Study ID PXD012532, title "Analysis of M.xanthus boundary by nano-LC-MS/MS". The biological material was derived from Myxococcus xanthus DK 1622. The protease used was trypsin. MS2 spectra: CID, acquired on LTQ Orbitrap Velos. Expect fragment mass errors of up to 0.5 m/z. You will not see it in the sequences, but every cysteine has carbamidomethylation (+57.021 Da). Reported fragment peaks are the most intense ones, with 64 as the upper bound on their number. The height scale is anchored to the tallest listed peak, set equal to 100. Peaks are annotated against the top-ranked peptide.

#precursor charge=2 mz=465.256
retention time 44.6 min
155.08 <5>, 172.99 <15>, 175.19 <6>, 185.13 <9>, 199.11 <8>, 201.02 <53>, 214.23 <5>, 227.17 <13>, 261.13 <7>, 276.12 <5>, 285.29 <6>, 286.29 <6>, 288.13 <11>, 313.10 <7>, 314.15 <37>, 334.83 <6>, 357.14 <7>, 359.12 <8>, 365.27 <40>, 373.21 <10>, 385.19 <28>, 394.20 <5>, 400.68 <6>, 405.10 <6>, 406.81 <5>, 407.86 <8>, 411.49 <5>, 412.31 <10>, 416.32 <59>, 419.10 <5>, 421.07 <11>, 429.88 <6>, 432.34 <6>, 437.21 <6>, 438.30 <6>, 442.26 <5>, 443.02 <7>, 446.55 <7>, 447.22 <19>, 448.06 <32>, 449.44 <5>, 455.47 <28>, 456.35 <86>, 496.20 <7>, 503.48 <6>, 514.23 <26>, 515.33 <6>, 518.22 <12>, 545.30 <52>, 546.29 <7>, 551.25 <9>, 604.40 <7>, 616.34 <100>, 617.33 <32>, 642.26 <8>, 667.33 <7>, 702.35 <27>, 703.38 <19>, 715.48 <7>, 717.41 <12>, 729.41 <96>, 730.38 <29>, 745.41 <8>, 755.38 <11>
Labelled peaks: 175.19 y1 | 288.13 y2 | 416.32 y4 | 545.30 y5 | 616.34 y6 | 729.41 y7 | 365.27 y7++ | 201.02 b2 | 314.15 b3 | 385.19 b4 | 514.23 b5 | 642.26 b7 | 755.38 b8 | 496.20 b5-H2O | 172.99 a2 | 456.35 precursor-H2O++ | 515.33 b5 iso1 | 546.29 y5 iso1 | 617.33 y6 iso1 | 730.38 y7 iso1
Candidate sequences:
  AEIAEGAIR: 99%
Chemical formula: C39H68N12O14
Calculated monoisotopic mass: 928.4978 Da
Intensity explained: 64%
From protein: Chemotaxis MotB protein (MXAN_7037, Q1CWS3)